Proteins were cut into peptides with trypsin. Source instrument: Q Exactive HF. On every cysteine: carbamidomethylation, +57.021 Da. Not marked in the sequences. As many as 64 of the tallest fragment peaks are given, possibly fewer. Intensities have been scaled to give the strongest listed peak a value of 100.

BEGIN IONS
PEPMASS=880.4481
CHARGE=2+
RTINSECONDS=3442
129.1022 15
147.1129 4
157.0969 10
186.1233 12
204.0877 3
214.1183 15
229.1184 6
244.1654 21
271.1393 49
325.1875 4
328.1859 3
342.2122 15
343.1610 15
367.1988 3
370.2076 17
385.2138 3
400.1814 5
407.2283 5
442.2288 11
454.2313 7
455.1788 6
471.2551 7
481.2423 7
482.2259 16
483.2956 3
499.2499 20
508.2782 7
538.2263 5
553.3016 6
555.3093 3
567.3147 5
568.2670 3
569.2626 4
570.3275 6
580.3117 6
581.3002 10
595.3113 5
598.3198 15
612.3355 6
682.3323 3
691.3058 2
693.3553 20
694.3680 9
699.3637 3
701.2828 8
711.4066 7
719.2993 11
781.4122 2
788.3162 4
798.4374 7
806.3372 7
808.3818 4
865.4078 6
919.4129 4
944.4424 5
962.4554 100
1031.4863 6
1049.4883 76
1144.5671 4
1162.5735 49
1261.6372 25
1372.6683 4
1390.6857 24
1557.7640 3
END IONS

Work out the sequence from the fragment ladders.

Precursor m/z = 880.4481, charge = 2+, neutral mass = 1758.882 Da.

y series, reading in from the C-terminus, initial value water plus a proton (19.018):
y1 147.1129: +128.0951 = K
y2 244.1654: +97.0525 = P
y3 407.2283: +163.0629 = Y
y4 508.2782: +101.0499 = T
y6 693.3553: +185.0771 = a gap that may be A + N, or G + Q (this step gives no order)
y7 808.3818: +115.0265 = D
y8 865.4078: +57.0260 = G
y9 962.4554: +97.0476 = P
y10 1049.4883: +87.0329 = S
y11 1162.5735: +113.0852 = L/I
y12 1261.6372: +99.0637 = V
y13 1390.6857: +129.0485 = E
Step from the last y ion to MH+: 369.20 = a stretch that the mass alone does not identify

b series (read from the N-terminus; start 1.007, a proton):
b? 157.0969: +156.0896 = a gap that may be R, or G + V (this step gives no order)
b? 271.1393: +114.0424 = N
b? 370.2076: +99.0683 = V
b? 499.2499: +129.0423 = E
b? 598.3198: +99.0699 = V
b? 711.4066: +113.0868 = L/I
b? 798.4374: +87.0308 = S

So far the sequence reads [156.0896]NVEVLSPGD[185.0771]TYPK, with masses in place of the unread parts. Mass does not tell L from I, so L stands for either.

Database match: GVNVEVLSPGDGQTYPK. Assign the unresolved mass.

156.0896: GV, 156.090 by calculation
185.0771: GQ, 185.080 by calculation
Total: 1758.879 Da calculated, 1758.882 Da from the precursor.

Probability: 0.99
Labelled peaks:
147.1129	y1 +K
244.1654	y2 +P
407.2283	y3 +Y
508.2782	y4 +T
693.3553	y6 +GQ
808.3818	y7 +D
865.4078	y8 +G
962.4554	y9 +P
1049.4883	y10 +S
1162.5735	y11 +L
1261.6372	y12 +V
1390.6857	y13 +E
157.0969	b2 +GV
271.1393	b3 +N
370.2076	b4 +V
499.2499	b5 +E
598.3198	b6 +V
711.4066	b7 +L
798.4374	b8 +S
944.4424	y9-H2O
1031.4863	y10-H2O
1144.5671	y11-H2O
1372.6683	y13-H2O
481.2423	b5-H2O
482.2259	b5-NH3
580.3117	b6-H2O
781.4122	b8-NH3
129.1022	a2
342.2122	a4
471.2551	a5
570.3275	a6
186.1233	VN-CO internal
214.1183	VN internal
229.1184	VE internal
328.1859	VEV internal
343.1610	NVE internal
442.2288	VNVE internal